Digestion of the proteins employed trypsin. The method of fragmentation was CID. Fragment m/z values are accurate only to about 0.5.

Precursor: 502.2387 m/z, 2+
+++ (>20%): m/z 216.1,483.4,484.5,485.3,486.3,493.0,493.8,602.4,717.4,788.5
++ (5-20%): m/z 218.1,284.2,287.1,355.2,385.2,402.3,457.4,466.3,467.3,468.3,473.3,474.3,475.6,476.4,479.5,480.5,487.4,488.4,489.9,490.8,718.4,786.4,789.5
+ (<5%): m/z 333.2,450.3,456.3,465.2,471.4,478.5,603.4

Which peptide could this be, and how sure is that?
TNADTPADAK, 0.99

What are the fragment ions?
216.1: b2 | 218.1: y2 | 287.1: b3 | 333.2: y3 | 385.2: b4-NH3 | 402.3: b4 | 483.4: y5-H2O | 493.0: p-H2O²⁺ | 602.4: y6 | 603.4: y6 iso1 | 717.4: y7 | 718.4: y7 iso1 | 786.4: b8 | 788.5: y8 | 789.5: y8 iso1

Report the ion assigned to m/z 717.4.
The peak at m/z 717.4 is y7: the last 7 residues (DTPADAK), charge 1+.

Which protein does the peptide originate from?
Pyruvate, phosphate dikinase (SAMN02745229_00955, A0A1M5W8Z3, Butyrivibrio fibrisolvens), residues 541 to 550 (not unique: other genes encoding it, 1).

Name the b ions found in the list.
b2, b3, b4 and b8.